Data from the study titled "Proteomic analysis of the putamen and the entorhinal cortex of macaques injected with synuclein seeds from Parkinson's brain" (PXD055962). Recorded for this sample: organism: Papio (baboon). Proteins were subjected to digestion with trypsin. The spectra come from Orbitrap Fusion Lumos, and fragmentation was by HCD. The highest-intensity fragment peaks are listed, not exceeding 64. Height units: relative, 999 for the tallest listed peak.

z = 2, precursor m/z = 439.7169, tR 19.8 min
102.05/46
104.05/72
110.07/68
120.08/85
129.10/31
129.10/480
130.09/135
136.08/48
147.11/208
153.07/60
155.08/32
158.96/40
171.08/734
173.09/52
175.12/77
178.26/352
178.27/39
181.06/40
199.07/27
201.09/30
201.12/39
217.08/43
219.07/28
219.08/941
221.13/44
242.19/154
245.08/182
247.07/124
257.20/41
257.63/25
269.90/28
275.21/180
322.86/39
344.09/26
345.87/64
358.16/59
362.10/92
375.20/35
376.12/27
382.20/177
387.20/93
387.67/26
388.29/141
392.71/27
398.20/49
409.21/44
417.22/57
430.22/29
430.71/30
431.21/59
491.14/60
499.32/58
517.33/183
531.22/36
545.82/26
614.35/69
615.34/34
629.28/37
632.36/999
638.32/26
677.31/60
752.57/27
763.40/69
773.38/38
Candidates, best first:
  DMDELKK	high, 99%
Modified residues: none
Calculated monoisotopic mass: 877.4215 Da
Precursor error: -2.6 ppm
Bonds covered: 6 of 6
Residues whose order the peaks leave open: none
Ion assignments:
102.05/46 (immonium E)
104.05/72 (immonium M)
110.07/68 (?)
120.08/85 (?)
129.10/31 (?)
129.10/480 (y1-H2O)
130.09/135 (y1-NH3)
136.08/48 (?)
147.11/208 (y1)
153.07/60 (?)
155.08/32 (?)
158.96/40 (?)
171.08/734 (?)
173.09/52 (?)
175.12/77 (?)
178.26/352 (?)
178.27/39 (?)
181.06/40 (?)
199.07/27 (?)
201.09/30 (?)
201.12/39 (?)
217.08/43 (int. DE-CO)
219.07/28 (?)
219.08/941 (a2)
221.13/44 (?)
242.19/154 (int. LK)
245.08/182 (int. DE)
247.07/124 (b2)
257.20/41 (y2-H2O)
257.63/25 (?)
269.90/28 (?)
275.21/180 (y2)
322.86/39 (?)
344.09/26 (b3-H2O)
345.87/64 (?)
358.16/59 (int. DEL)
362.10/92 (b3)
375.20/35 (?)
376.12/27 (int. MDE)
382.20/177 (y6++)
387.20/93 (?)
387.67/26 (?)
388.29/141 (y3)
392.71/27 (?)
398.20/49 (?)
409.21/44 (?)
417.22/57 (?)
430.22/29 (?)
430.71/30 (p-H2O++)
431.21/59 (p-NH3++)
491.14/60 (b4)
499.32/58 (y4-H2O)
517.33/183 (y4)
531.22/36 (?)
545.82/26 (?)
614.35/69 (y5-H2O)
615.34/34 (y5-NH3)
629.28/37 (?)
632.36/999 (y5)
638.32/26 (?)
677.31/60 (?)
752.57/27 (?)
763.40/69 (y6)
773.38/38 (?)